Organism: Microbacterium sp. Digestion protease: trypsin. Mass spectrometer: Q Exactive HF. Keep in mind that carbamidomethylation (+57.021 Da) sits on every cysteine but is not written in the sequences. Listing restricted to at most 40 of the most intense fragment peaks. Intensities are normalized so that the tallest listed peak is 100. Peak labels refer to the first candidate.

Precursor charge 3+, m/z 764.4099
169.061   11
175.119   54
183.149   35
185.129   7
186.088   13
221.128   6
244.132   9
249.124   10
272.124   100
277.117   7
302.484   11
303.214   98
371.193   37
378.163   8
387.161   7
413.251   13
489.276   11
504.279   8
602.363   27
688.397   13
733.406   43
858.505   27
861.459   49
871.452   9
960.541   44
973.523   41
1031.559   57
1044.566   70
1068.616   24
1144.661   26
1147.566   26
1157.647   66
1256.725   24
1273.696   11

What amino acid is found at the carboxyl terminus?
Arginine, i.e. R.

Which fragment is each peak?
169.061  b2-NH3+
175.119  y1+
185.129  int. IA
186.088  b2+
221.128  int. TF-CO
249.124  int. TF
277.117  int. FE
303.214  y2+
378.163  int. TFE
413.251  b4+
489.276  y4+
602.363  y5+
733.406  y6+
861.459  y7+
871.452  b8+
960.541  y8+
1031.559  y9+
1044.566  y18-H2O++
1144.661  y10+
1147.566  b10+
1273.696  y11+

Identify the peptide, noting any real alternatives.
1) GQKVEDITFEIAVQMLADKR 99%
Looks chimeric with: DGVVLADGLAIESLR/2 at m/z 764.42, with b3+ 272.124, b4+ 371.193, y4+ 504.279, y6+ 688.397, y8+ 858.505, y11+ 1157.647, y12+ 1256.725